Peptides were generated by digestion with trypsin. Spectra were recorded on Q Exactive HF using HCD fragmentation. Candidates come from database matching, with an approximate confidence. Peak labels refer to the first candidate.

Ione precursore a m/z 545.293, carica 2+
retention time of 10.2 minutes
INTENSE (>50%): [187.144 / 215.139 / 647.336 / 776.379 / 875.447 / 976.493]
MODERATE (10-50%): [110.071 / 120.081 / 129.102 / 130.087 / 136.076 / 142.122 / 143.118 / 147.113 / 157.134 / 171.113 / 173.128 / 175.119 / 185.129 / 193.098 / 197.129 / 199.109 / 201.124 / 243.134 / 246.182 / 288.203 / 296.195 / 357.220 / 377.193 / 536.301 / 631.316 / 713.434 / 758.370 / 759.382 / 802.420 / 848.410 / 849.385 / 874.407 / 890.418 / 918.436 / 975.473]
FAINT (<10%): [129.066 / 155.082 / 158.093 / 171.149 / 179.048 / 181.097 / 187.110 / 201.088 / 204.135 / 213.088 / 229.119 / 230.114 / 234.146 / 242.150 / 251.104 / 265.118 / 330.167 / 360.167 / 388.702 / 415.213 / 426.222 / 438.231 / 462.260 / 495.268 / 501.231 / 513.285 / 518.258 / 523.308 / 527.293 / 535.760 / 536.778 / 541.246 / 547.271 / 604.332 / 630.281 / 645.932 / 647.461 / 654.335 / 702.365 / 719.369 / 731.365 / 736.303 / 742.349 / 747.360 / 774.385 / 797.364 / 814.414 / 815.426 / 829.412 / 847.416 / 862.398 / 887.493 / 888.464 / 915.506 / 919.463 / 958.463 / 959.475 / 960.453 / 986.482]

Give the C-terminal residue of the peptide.
Residue: lysine (K).

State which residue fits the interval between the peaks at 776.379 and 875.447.
That is a gap of 99.068, so it matches valine (V) (residue mass 99.068).

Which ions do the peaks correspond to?
y1 at 147.113, y2 at 246.182, y4 at 462.260, y6 at 647.336, y7 at 776.379, y8 at 875.447, y8^2+ at 438.231, y9 at 976.493, b2 at 215.139, y1-H2O at 129.102, y1-NH3 at 130.087, y7-H2O at 758.370, y9-NH3 at 959.475, b2-H2O at 197.129, b3-H2O at 296.195, a2 at 187.144, parent-NH3^2+ at 536.778, int(TVE) at 330.167

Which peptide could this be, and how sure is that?
#1 ITVEGQTDVK [almost certain, 99%]

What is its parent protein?
Vitellogenin domain-containing protein (pum2, A0A8D3CHC0), residues 120 to 129; the same sequence is also encoded elsewhere (other genes: 1).

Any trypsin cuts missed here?
Zero.

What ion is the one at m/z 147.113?
Identity of m/z 147.113: y1 - the last residue (K), charge 1+.